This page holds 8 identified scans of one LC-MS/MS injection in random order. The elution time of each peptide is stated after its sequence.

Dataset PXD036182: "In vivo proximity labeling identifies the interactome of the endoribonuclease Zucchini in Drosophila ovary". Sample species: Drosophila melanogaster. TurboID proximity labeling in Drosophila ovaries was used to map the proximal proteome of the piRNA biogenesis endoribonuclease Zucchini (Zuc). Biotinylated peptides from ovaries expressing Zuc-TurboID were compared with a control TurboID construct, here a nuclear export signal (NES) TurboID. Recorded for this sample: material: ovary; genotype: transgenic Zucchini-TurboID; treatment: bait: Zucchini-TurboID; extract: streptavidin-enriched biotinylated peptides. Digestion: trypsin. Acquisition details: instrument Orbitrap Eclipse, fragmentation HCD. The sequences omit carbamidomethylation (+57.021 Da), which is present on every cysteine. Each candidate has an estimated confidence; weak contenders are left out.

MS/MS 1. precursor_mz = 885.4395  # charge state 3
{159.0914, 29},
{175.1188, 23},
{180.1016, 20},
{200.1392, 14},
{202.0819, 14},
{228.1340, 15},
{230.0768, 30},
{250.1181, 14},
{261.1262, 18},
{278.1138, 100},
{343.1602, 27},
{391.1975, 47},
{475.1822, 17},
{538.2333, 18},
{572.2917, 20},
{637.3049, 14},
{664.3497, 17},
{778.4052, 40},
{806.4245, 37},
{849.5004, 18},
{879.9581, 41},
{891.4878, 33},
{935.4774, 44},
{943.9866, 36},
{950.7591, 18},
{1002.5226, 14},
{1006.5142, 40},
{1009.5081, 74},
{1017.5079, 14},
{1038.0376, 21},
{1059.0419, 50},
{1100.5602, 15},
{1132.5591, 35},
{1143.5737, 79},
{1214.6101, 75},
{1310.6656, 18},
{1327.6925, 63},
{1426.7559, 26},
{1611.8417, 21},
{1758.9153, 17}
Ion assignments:
278.1138	b2
1143.5737	y10
1214.6101	y11
1009.5081	y18++
1327.6925	y12
1059.0419	y19++
391.1975	b3
935.4774	y17-NH3++
879.9581	y16++
778.4052	y7
1006.5142	y9
806.4245	y15++
943.9866	y17++
1132.5591	y20++
891.4878	y8
1426.7559	y13
175.1188	y1
1611.8417	y15
572.2917	y10++
538.2333	b4
261.1262	int LM[+15.9949]
1310.6656	y12-NH3
664.3497	y12++
1758.9153	y16
228.1340	int NL
1100.5602	y20-CH4SO++
250.1181	a2
637.3049	b5
200.1392	int NL-CO
Likeliest peptide: YNLM[+15.9949]VMQFGQVLAHDISQTSSIR
Confidence in the match: almost certain
Recorded at 69.6 min

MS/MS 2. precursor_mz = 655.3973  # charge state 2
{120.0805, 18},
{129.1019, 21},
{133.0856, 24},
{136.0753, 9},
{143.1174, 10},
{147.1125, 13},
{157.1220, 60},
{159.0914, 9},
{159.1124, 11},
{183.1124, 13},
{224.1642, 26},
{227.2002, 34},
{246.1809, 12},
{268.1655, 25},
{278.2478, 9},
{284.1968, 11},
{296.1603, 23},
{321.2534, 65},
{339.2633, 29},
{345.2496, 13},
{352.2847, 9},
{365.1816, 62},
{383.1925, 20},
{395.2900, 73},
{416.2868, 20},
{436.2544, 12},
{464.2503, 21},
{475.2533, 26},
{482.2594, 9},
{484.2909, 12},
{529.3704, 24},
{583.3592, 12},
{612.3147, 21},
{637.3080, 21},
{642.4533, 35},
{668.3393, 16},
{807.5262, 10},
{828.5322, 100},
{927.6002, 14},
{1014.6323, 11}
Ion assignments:
828.5322	y7
365.1816	b4-H2O
642.4533	y6
268.1655	a3
529.3704	y5
296.1603	b3
129.1019	y1-H2O
464.2503	b5-H2O
383.1925	b4
416.2868	y4
668.3393	b6
927.6002	y8
345.2496	y3
147.1125	y1
246.1809	y2
484.2909	int WLLA
1014.6323	y9
284.1968	int LAV
159.0914	immonium W
482.2594	b5
Likeliest peptide: [-17.0265]-QAISVWLLAVVK
Confidence in the match: almost certain
Recorded at 91.7 min

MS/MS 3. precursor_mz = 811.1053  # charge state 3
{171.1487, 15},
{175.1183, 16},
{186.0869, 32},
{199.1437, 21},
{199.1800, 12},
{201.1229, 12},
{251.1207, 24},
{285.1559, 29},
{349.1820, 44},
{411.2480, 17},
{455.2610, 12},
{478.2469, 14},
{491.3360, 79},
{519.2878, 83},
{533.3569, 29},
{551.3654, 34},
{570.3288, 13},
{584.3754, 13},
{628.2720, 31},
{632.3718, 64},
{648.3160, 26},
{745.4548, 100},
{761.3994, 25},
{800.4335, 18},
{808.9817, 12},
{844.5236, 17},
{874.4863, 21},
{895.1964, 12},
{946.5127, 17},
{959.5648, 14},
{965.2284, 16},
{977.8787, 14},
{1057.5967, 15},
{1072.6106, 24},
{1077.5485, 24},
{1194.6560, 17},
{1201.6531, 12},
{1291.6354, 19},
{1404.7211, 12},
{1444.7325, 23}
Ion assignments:
745.4548	y7
519.2878	y5
632.3718	y6
349.1820	y3
648.3160	b7
761.3994	b8
251.1207	a2
1072.6106	y10
1444.7325	y13
874.4863	b9
844.5236	y8
175.1183	y1
201.1229	int IS
1201.6531	y11
Likeliest peptide: MFAGVAAILLNEENNVILGISSR
Confidence in the match: almost certain
Recorded at 89.3 min

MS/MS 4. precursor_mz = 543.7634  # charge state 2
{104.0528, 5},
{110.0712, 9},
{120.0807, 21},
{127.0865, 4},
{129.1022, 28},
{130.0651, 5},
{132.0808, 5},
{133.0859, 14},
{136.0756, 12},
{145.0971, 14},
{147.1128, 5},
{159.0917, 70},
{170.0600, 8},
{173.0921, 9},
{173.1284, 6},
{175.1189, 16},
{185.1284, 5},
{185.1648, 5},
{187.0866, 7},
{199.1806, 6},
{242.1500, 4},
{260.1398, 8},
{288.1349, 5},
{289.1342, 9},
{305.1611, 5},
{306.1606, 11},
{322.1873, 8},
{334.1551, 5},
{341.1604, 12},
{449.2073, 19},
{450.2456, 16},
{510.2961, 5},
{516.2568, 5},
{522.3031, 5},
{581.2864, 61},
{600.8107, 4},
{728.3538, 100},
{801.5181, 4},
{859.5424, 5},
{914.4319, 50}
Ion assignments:
728.3538	y5
159.0917	immonium W
581.2864	y4
914.4319	y6
120.0807	immonium F
449.2073	y6-NH3++
175.1189	y1
450.2456	y3
145.0971	a2
341.1604	b3-H2O
306.1606	int WF-CO
173.0921	b2
260.1398	int TW-CO
322.1873	y2
104.0528	immonium M
334.1551	int WF
305.1611	y2-NH3
288.1349	int TW
Likeliest peptide: ATWFMQFR
Confidence in the match: almost certain
Recorded at 49.3 min

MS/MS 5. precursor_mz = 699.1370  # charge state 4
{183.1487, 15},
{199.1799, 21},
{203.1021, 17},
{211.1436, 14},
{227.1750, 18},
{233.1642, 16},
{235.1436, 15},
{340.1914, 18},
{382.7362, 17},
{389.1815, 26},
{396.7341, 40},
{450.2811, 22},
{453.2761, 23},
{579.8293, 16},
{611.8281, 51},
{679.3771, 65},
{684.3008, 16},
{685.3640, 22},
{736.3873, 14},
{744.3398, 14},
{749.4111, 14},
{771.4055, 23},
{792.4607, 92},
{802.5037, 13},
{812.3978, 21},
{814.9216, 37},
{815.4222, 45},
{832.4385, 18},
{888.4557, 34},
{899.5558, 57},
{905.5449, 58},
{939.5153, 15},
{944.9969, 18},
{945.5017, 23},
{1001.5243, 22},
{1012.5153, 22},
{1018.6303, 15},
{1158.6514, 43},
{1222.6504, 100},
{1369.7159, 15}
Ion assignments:
1222.6504	y10
792.4607	b7
679.3771	b6
905.5449	b8
611.8281	y10++
815.4222	y14++ M+1
1158.6514	y10-CH4SO
396.7341	b7++
814.9216	y14++
888.4557	y15++
945.5017	y16++ M+1
453.2761	b8++
771.4055	y13++
685.3640	y11++
1012.5153	y8
812.3978	y6
199.1799	int IL-CO
340.1914	b6++
944.9969	y16++
227.1750	int IL
684.3008	y5
579.8293	y10-CH4SO++
1018.6303	b9
183.1487	a2
1369.7159	y11
211.1436	b2
Likeliest peptide: LPKDPQILLFSATFPLTVKNFM[+15.9949]EK
Confidence in the match: almost certain
Recorded at 70.9 min

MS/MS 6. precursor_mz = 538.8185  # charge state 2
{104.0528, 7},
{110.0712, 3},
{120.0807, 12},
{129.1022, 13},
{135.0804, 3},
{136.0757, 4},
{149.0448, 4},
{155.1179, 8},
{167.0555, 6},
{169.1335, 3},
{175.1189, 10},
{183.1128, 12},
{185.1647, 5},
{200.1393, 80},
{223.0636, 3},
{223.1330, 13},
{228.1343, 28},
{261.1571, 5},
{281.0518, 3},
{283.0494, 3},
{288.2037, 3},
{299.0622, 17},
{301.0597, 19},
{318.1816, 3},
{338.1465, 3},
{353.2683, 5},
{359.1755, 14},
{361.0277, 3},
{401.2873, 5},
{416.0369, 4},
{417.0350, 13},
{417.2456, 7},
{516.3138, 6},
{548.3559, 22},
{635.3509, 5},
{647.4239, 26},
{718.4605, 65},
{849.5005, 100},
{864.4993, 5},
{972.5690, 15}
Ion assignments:
849.5005	y7
200.1393	a2
718.4605	y6
228.1343	b2
647.4239	y5
548.3559	y4
359.1755	b3
120.0807	immonium F
175.1189	y1
104.0528	immonium M
401.2873	y3
288.2037	y2
318.1816	int AVF
Likeliest peptide: NLMAVFLLR
Confidence in the match: almost certain
Recorded at 69.8 min

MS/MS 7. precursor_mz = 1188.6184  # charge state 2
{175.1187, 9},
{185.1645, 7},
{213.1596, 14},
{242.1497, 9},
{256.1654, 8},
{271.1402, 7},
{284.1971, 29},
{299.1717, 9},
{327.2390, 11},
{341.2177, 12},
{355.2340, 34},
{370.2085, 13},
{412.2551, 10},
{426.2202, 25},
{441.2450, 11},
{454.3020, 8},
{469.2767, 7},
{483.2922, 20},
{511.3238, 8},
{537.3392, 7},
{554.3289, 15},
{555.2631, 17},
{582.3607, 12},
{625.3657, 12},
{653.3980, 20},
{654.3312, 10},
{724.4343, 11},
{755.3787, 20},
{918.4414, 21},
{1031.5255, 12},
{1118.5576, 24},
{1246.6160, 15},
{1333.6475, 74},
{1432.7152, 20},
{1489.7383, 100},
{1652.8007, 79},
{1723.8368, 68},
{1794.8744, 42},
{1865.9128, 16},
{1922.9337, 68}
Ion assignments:
1489.7383	y14
1652.8007	y15
1333.6475	y12
1723.8368	y16
1922.9337	y19
1794.8744	y17
355.2340	b4
284.1971	b3
426.2202	y4
1118.5576	y10
918.4414	y8
653.3980	b8
1432.7152	y13
755.3787	y7
555.2631	y5
1865.9128	y18
1246.6160	y11
213.1596	b2
582.3607	b7
1031.5255	y9
327.2390	a4
724.4343	b9
654.3312	y6
299.1717	int AAVG
242.1497	int AAV
175.1187	y1
511.3238	b6
256.1654	int LAA
454.3020	b5
185.1645	a2
271.1402	int GAAA
Likeliest peptide: VLAAVGAAAYGVSQSLYTVEGGHR
Confidence in the match: almost certain
Recorded at 49.5 min

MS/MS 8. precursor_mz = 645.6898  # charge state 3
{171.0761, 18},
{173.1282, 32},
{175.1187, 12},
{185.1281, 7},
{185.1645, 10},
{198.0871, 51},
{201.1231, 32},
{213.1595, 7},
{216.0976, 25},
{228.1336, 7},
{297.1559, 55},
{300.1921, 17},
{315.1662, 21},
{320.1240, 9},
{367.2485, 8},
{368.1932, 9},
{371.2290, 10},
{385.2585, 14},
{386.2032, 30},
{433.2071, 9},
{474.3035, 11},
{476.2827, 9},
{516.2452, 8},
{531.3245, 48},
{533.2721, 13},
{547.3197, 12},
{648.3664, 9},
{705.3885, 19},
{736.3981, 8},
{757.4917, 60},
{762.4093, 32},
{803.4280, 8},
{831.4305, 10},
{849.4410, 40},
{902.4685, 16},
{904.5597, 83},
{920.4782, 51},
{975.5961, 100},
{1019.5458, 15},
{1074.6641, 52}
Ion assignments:
198.0871	int ASG-H2O
920.4782	y10
849.4410	y9
201.1231	b2
762.4093	y8
173.1282	a2
216.0976	int ASG
315.1662	int VASG
705.3885	y7
300.1921	b3
902.4685	y10-H2O
1019.5458	y11
175.1187	y1
547.3197	y5
371.2290	b4
831.4305	y9-H2O
648.3664	y6
320.1240	int GFD
476.2827	y4
433.2071	int LGFD
803.4280	b8
Likeliest peptide: SLVALGFDLVASGGTATSLR
Confidence in the match: almost certain
Recorded at 67.6 min